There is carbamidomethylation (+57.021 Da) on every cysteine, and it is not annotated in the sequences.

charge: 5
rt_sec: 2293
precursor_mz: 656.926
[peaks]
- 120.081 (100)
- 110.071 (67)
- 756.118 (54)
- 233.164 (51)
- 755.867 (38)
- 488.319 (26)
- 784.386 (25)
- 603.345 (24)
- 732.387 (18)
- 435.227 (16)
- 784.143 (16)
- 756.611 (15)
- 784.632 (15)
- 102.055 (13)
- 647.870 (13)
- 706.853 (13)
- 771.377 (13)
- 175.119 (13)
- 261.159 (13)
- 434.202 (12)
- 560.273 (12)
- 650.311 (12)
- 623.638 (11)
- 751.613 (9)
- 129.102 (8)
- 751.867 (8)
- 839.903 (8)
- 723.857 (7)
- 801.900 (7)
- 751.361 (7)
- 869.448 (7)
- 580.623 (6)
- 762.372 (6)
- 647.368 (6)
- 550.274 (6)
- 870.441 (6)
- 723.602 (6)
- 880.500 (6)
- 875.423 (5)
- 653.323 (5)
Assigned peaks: [(175.12, "y1"), (488.32, "y4"), (603.35, "y5"), (732.39, "y6"), (869.45, "y7"), (435.23, "y7^2"), (550.27, "y9^2"), (650.31, "y11^2"), (706.85, "y12^2"), (771.38, "y13^2"), (839.90, "y14^2"), (560.27, "y14^3"), (875.42, "y15^2"), (261.16, "b2"), (801.90, "b13^2"), (870.44, "b14^2"), (580.62, "b14^3"), (623.64, "b15^3"), (762.37, "y13-H2O^2"), (233.16, "a2"), (653.32, "precursor-H2O^5"), (102.06, "immonium E"), (110.07, "immonium H"), (120.08, "immonium F")]
Proposed peptides: {"FLEERKEELEEVAHELAETEHEN[+0.9840]TVLR": 0.90}
PTMs: deamidation on N23; Formula: C141H222N38O52; Explained intensity: 65%; Bonds covered: 12 of 26; Source protein: Outer dense fiber protein 2 (ODF2, Q5BJF6); Protein positions: 154-180; Neutral mass: 3279.594 Da; Order not fixed by the main ion series: F1-L2, E3-V12, A17-E18, T19-E20, T24-L26

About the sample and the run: The sample comes from Homo sapiens. Recorded for this sample: material: ejaculated spermatozoa. Peptides were generated by digestion with trypsin. Dissociation method: HCD.